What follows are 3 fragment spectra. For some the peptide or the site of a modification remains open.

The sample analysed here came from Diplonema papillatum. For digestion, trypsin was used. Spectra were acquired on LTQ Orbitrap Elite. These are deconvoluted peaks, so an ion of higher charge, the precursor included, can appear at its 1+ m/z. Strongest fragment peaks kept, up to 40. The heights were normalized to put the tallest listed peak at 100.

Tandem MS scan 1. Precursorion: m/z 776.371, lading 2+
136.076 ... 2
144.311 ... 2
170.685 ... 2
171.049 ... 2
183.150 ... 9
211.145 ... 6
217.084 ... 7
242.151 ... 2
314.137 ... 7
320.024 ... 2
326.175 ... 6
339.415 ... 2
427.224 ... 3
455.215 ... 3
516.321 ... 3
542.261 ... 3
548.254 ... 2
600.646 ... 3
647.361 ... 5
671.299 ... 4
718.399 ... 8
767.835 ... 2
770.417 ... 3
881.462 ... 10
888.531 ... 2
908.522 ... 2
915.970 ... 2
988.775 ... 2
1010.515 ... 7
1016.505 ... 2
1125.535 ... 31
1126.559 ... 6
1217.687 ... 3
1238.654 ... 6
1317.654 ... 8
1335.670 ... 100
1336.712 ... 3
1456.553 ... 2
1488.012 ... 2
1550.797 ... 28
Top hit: TDPIDEYAMQQLK
Estimated confidence: confident
Close rivals: none
Backbone bonds with an ion: 8 of 12
Fragment ions: imm Y at 136.076, internal PI-CO at 183.150, internal PI at 211.145, b2 at 217.084, internal QL at 242.151, b3 at 314.137, internal DPI at 326.175, b4 at 427.224, internal PIDE at 455.215, y4 at 516.321, y5 at 647.361, b6 at 671.299, y6 at 718.399, y7 at 881.462, y8 at 1010.515, y9 at 1125.535, y11-H2O at 1317.654, y11 at 1335.670

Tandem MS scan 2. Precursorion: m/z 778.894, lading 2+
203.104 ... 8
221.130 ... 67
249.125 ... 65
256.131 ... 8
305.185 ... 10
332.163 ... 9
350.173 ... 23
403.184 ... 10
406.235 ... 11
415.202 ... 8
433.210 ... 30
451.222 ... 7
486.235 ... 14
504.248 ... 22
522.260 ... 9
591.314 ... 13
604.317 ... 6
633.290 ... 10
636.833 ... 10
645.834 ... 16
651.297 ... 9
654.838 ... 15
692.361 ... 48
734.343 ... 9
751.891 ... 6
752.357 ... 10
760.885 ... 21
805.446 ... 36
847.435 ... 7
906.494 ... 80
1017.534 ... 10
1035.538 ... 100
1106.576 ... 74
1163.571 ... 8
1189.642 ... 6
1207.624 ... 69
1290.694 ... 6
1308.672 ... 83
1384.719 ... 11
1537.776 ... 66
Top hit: unknown

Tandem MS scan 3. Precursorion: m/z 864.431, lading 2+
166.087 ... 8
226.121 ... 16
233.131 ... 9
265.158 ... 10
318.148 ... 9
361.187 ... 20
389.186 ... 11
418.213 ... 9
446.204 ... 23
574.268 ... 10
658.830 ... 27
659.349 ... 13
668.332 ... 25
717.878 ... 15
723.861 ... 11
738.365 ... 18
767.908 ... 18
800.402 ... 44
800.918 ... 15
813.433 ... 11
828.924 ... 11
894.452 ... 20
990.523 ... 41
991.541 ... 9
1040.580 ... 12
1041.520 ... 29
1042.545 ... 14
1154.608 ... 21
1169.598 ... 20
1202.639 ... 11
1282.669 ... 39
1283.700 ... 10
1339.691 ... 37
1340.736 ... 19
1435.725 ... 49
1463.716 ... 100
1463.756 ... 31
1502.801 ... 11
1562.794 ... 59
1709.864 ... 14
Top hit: AGPYGQIFRPDNFVF
Estimated confidence: confident
Close rivals: none
Backbone bonds with an ion: 12 of 14
Fragment ions: y1 at 166.087, b3 at 226.121, y2 at 265.158, internal GPY at 318.148, a4 at 361.187, b4 at 389.186, a5 at 418.213, b5 at 446.204, b6 at 574.268, b12++ at 658.830, b13-NH3++ at 723.861, y13++ at 800.402, y14++ at 828.924, y7 at 894.452, b9 at 990.523, y8 at 1041.520, y9 at 1154.608, y10 at 1282.669, y11 at 1339.691, a13 at 1435.725, b13 at 1463.716, b14 at 1562.794